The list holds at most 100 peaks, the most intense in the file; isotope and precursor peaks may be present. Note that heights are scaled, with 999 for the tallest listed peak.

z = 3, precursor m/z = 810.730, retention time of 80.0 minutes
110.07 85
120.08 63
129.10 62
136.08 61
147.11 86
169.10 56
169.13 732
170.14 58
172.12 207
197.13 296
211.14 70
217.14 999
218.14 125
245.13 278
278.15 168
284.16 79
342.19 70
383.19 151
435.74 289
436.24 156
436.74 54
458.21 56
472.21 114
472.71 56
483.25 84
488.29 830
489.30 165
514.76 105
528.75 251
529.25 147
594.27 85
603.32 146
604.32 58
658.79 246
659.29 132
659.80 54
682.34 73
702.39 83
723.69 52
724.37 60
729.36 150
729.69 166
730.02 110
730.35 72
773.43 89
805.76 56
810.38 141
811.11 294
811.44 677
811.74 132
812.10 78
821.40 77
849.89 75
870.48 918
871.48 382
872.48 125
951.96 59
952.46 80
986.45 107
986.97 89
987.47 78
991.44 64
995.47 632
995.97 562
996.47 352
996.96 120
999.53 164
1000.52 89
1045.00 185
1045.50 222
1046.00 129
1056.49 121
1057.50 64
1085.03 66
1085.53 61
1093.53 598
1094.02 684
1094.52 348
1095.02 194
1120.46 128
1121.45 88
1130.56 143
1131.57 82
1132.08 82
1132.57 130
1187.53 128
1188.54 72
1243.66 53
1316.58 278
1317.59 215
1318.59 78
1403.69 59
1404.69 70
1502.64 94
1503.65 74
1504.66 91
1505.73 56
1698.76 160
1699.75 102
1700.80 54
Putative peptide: MLPVSGGFHTC[Carbamidomethyl]LMEPAVDPLMK (very strong)
Monoisotopic mass: 2429.1616 Da; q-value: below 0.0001; From protein: Malonyl-CoA-acyl carrier protein transacylase, mitochondrial (Mcat, Q8R3F5); Taxon: Mus musculus; Measured neutral mass: 2429.168 Da
Explained peaks: imm(H) = 110.07 | imm(F) = 120.08 | y1-H2O = 129.10 | y1 = 147.11 | int(PA) = 169.10 | int(PV-CO) = 169.13 | int(PV-CO) isotope = 170.14 | int(PV) = 197.13 | int(LP) = 211.14 | a2 = 217.14 | a2 isotope = 218.14 | b2 = 245.13 | y2 = 278.15 | int(PVS) = 284.16 | b3 = 342.19 | int(PAVD) = 383.19 | y8++ = 435.74 | y8++ isotope = 436.24 | y8++ 2nd isotope = 436.74 | y4 = 488.29 | y4 isotope = 489.30 | b11++ = 594.27 | y5 = 603.32 | y5 isotope = 604.32 | y6 = 702.39 | y20+++ = 729.36 | y20+++ isotope = 729.69 | y20+++ 2nd isotope = 730.02 | y20+++ 3rd isotope = 730.35 | y7 = 773.43 | y14++ = 821.40 | y8 = 870.48 | y8 isotope = 871.48 | y8 2nd isotope = 872.48 | y17++ = 951.96 | y17++ isotope = 952.46 | y18-H2O++ = 986.45 | y18-NH3++ = 986.97 | y18-NH3++ isotope = 987.47 | y18++ = 995.47 | y18++ isotope = 995.97 | y18++ 2nd isotope = 996.47 | y18++ 3rd isotope = 996.96 | y9 = 999.53 | y9 isotope = 1000.52 | y19++ = 1045.00 | y19++ isotope = 1045.50 | y19++ 2nd isotope = 1046.00 | y20-NH3++ = 1085.03 | y20-NH3++ isotope = 1085.53 | y20++ = 1093.53 | y10 = 1130.56 | y10 isotope = 1131.57 | b11 = 1187.53 | b11 isotope = 1188.54 | y11 = 1243.66 | y12 = 1403.69 | y12 isotope = 1404.69

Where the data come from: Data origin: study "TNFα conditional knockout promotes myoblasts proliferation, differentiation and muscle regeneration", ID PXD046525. Taxon: Mus musculus. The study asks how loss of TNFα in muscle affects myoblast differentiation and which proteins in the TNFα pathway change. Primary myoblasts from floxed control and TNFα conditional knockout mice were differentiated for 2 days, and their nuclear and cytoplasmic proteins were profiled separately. Experimental condition: material: primary myoblasts; genotype: floxed control (Tnf flox); time: 2 days differentiation; extract: nuclear protein fraction. The peptides result from digestion with trypsin. Measured on Orbitrap Exploris 480 (HCD).